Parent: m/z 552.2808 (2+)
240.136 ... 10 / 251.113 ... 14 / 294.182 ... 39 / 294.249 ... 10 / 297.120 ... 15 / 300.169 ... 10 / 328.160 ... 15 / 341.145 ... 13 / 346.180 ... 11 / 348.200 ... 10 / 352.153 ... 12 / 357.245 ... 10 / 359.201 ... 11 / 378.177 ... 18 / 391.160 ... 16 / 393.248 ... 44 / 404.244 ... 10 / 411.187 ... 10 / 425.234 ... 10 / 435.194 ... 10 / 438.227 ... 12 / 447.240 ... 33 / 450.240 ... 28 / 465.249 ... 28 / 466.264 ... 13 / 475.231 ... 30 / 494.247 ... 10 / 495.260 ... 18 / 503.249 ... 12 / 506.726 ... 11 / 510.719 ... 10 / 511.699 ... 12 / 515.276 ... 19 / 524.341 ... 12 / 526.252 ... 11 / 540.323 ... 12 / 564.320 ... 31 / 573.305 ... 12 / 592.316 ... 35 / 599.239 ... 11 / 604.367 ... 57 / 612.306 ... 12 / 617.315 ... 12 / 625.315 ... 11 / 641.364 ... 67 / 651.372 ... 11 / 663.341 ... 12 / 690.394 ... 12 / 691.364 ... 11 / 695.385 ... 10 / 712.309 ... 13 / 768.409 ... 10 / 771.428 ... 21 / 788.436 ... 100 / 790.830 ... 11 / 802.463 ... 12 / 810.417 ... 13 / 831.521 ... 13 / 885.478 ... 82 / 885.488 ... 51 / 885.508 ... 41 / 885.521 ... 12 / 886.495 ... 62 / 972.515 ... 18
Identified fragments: 788.436 [y6], 641.364 [y5], 885.488 [y7], 393.248 [y3], 294.182 [y2], 592.316 [internal-PFTFV], 972.515 [y8], 495.260 [internal-FTFV], 540.323 [y4]
Possible identities:
  MSPFTFVFK, 99%
Mods: none
Molecular formula: C55H78N10O12S
Mass error: -4.6 ppm
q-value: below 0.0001
Measured neutral mass: 1102.547 Da
Order not shown by the fragments: F8-K9

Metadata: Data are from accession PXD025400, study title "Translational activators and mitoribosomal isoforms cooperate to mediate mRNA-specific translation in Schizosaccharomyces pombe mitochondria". The sample analysed here came from Schizosaccharomyces pombe 927. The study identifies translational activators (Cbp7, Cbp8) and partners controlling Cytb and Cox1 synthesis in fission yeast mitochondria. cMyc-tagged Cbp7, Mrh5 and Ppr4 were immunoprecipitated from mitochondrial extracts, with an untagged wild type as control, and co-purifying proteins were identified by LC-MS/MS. The sample: material: mitochondria; extract: anti-cMyc immunoprecipitate. The protease here was trypsin. Instrument: timsTOF Pro.